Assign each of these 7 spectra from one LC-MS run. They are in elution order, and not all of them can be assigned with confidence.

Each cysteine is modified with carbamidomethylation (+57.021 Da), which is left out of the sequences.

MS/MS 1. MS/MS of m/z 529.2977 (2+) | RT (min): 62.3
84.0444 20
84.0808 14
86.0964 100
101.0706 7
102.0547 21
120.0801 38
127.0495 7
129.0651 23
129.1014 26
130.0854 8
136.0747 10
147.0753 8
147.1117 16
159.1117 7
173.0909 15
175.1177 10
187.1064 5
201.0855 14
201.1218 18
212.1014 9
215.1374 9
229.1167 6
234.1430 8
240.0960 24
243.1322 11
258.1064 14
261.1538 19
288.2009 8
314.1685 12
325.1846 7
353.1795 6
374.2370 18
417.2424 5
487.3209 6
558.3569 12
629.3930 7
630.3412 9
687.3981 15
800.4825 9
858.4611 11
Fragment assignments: 147.1117 (y1 +K); 261.1538 (y2 +N); 374.2370 (y3 +L); 487.3209 (y4 +I); 558.3569 (y5 +A); 687.3981 (y6 +E); 800.4825 (y7 +I); 258.1064 (b2 +EQ); 129.1014 (y1-18); 130.0854 (y1-17); 240.0960 (b2-18); 353.1795 (b3-18); 102.0547 (a1); 173.0909 (int(EA-28)); 201.0855 (int(EA)); 215.1374 (int(IE-28)); 243.1322 (int(IE)); 314.1685 (int(IEA)); 84.0444 (imm. E-18); 84.0808 (imm. K-17); 86.0964 (imm. L/I); 101.0706 (imm. Q)
Top hit: EQIEAILNK
Probability: 0.90
Alternative assignments: none in contention
Modifications: none
Monoisotopic mass: 1056.5815 Da
Precursor mass error: -0.6 ppm
Bond coverage: 7 of 8
Neutral mass: 1056.581 Da
Residues whose order the peaks leave open: E1-Q2

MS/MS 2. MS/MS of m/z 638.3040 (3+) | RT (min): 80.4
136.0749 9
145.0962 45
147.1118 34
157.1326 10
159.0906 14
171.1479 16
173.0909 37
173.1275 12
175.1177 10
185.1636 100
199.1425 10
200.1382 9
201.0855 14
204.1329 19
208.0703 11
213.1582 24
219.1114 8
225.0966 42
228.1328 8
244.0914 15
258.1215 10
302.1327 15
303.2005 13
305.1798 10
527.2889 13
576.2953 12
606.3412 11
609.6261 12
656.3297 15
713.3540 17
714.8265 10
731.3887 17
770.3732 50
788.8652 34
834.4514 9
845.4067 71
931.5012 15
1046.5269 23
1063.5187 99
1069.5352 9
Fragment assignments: 147.1118 (y1 +K); 204.1329 (y2 +G); 303.2005 (y3 +V); 576.2953 (y6 +TGD); 713.3540 (y7 +H); 1069.5352 (y10 +GWL); 173.0909 (b2 +TA); 302.1327 (b3 +E); 145.0962 (a2); 159.0906 (imm. W)
Top hit: TAEAIDQDGWLHTGDVGK
Probability: 0.90
Alternative assignments: none in contention
Modifications: none
Monoisotopic mass: 1911.8963 Da
Precursor mass error: -3.2 ppm
Bond coverage: 8 of 17
Protein match: Arachidonate--CoA ligase (ACSL1, A0A671WB90)
Neutral mass: 1911.890 Da
Residues whose order the peaks leave open: T1-A2, A4-D8, G9-L11, T13-D15

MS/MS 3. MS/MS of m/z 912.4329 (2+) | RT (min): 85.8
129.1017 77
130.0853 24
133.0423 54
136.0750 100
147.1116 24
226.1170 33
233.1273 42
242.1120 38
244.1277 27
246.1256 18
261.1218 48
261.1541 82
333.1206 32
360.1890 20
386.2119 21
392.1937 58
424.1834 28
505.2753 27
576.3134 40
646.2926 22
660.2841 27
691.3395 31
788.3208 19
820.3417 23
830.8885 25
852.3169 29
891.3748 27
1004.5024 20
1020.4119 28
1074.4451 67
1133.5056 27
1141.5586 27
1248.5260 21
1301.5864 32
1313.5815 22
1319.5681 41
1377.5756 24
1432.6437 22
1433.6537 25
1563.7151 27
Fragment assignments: nothing assigned
Top hit: unassigned
Neutral mass: 1822.851 Da

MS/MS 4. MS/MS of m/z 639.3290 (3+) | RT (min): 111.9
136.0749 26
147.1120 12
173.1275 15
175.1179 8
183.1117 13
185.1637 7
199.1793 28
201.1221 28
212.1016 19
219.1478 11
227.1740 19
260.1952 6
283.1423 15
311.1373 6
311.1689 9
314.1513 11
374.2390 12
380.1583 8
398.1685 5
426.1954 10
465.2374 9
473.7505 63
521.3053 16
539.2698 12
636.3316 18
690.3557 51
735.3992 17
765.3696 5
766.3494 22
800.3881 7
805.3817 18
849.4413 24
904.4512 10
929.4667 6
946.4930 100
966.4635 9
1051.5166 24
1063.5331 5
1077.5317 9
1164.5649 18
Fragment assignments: nothing assigned
Top hit: unassigned
Neutral mass: 1914.965 Da

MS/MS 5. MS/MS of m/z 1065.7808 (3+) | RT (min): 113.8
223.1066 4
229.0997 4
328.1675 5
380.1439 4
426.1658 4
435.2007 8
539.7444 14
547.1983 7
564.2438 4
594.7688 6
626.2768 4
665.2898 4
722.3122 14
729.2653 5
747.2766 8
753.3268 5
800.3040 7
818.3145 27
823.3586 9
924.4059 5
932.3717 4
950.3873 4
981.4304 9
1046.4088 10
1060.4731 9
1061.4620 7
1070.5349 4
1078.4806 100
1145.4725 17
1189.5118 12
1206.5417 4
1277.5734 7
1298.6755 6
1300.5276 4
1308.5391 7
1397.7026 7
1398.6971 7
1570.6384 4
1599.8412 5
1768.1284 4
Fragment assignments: nothing assigned
Top hit: unknown
Neutral mass: 3194.321 Da

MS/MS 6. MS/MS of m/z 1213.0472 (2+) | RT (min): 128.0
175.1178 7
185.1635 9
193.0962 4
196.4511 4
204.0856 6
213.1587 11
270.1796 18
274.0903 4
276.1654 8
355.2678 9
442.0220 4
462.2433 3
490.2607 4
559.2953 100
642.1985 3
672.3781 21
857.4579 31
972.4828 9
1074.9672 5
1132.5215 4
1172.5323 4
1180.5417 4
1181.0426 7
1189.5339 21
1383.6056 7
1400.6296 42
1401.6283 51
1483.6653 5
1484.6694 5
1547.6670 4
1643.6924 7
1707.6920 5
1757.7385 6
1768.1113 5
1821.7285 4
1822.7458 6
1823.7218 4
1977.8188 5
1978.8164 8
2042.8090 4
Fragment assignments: nothing assigned
Top hit: unassigned
Neutral mass: 2424.080 Da

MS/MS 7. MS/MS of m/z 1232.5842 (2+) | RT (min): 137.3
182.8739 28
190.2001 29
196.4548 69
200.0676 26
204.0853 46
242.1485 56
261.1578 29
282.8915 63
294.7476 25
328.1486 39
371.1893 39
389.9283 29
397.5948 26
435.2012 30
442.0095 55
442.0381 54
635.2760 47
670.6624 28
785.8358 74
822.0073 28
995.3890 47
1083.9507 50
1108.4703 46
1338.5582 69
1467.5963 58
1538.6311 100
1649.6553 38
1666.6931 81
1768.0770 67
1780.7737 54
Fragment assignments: 261.1578 (y2 +NK); 1780.7737 (b16)
Top hit: YRALAAM(+15.99)SEHFSQTNGTPPQNK
Probability: 0.25
Alternative assignments: none in contention
Neutral mass: 2463.154 Da

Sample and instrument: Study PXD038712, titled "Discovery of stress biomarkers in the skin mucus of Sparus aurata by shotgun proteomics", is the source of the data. Taxon: Sparus aurata. Sample details: material: skin mucus; treatment: repeated net-handling. Proteins were cut into peptides with trypsin. The mass spectrometer was Q Exactive.